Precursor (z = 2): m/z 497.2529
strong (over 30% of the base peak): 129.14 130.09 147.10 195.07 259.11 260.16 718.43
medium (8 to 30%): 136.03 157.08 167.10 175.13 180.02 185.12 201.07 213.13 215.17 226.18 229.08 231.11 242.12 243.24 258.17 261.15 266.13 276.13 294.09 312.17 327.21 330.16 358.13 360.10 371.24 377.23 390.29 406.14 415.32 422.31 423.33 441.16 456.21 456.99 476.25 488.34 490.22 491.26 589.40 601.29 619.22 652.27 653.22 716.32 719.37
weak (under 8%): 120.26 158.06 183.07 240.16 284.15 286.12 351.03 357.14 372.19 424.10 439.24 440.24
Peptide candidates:
1. QM[Oxidation]VETELK, fairly confident, 90%
2. KELEAM[Oxidation]EK, doubtful, 5%
Molecular formula: C41H72N10O16S; Calculated monoisotopic mass: 992.4848 Da; Matched intensity: 40%; Bonds covered: 4 of 7; Precursor neutral mass: 992.491 Da
Marked peaks, taking the likeliest candidate: y(1)-H2O at 129.14, y(1) at 147.10, b(2)-H2O at 258.17, b(2)-NH3 at 259.11, b(2) at 276.13, b(3)-H2O at 357.14, b(3)-NH3 at 358.13, y(3)-H2O at 371.24, precursor-H2O^2+ at 488.34, y(4) at 490.22, y(5)-H2O at 601.29, y(5) at 619.22, b(6)-H2O at 716.32, y(6) at 718.43, y(6) M+1 at 719.37

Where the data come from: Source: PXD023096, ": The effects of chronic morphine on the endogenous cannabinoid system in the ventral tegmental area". Sample organism: Rattus norvegicus. The sample: strain: Sprague Dawley; material: ventral tegmental area tissue; extract: RIPA lysate, SDS-PAGE in-gel trypsin digest. Mass spectrometer used: Orbitrap Fusion Lumos. Fragment masses are of low resolution, good to about 0.5 m/z.